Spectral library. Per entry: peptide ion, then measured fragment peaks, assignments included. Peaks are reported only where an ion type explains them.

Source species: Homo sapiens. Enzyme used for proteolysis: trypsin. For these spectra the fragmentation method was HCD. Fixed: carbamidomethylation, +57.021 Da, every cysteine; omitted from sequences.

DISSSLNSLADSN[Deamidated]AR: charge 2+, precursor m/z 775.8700
[
158.092(51) y1-NH3
175.119(263) y1
201.123(911) a2
229.117(263) b2
246.156(1000) y2
298.139(147) b3-H2O
316.149(92) b3
361.183(52) y3
385.171(88) b4-H2O
448.215(274) y4
472.201(87) b5-H2O
563.240(105) y5
634.276(247) y6
747.362(112) y7
834.393(198) y8
931.409(78) y9-NH3
948.437(273) y9
1061.519(107) y10
1148.551(89) y11
1235.590(58) y12
1322.620(67) y13
]
How sure: 0.99